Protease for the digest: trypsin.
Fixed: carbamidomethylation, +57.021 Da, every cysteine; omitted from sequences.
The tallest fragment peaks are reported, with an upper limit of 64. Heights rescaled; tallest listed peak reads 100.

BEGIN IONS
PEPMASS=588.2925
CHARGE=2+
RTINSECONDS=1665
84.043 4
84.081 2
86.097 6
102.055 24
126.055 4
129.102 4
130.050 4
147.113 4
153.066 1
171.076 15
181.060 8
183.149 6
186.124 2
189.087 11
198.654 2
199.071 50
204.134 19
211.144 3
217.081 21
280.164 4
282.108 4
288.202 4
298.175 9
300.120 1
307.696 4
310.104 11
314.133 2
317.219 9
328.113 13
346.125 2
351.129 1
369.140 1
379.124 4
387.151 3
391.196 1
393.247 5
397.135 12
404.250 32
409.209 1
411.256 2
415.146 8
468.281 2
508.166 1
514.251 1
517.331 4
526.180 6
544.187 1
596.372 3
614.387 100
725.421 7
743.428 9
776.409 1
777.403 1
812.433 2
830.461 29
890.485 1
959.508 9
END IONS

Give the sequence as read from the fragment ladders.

Precursor m/z 588.2925, charge 2+, neutral mass 1174.570 Da.

In the y series, reading runs from the C-terminus and begins at water plus a proton (19.018):
y1 147.113: +128.095 = K
y2 204.134: +57.021 = G
y3 317.219: +113.085 = L/I
y4 404.250: +87.031 = S
y5 517.331: +113.081 = L/I
y6 614.387: +97.056 = P
y7 743.428: +129.041 = E
y8 830.461: +87.033 = S
y9 959.508: +129.047 = E
Taking the last y ion from MH+ leaves 216.07 = a gap that fits D + T, or E + S (order open)

b series | from N-terminus | start H+ (1.007):
b2 217.081: +216.074 = a gap that fits D + T, or E + S (order open)
b3 346.125: +129.044 = E

These steps get as far as <gap 216.074>ESEPLSLGK, leaving the gaps open. Read L as L or I.

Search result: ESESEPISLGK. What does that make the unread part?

216.074: ES, 216.075 by calculation
Whole peptide: calculated 1174.572 Da, measured 1174.570.

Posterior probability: 0.99
Labelled peaks: 147.113 (y1); 204.134 (y2); 317.219 (y3); 404.250 (y4); 517.331 (y5); 614.387 (y6); 307.696 (y6++); 743.428 (y7); 830.461 (y8); 959.508 (y9); 217.081 (b2); 346.125 (b3); 129.102 (y1-H2O); 186.124 (y2-H2O); 596.372 (y6-H2O); 725.421 (y7-H2O); 199.071 (b2-H2O); 328.113 (b3-H2O); 415.146 (b4-H2O); 544.187 (b5-H2O); 102.055 (a1); 189.087 (a2); 183.149 (internal PI-CO); 211.144 (internal PI); 280.164 (internal PIS-H2O); 298.175 (internal PIS); 314.133 (internal SEP); 468.281 (internal PISLG); 84.081 (immonium K-NH3); 86.097 (immonium L/I)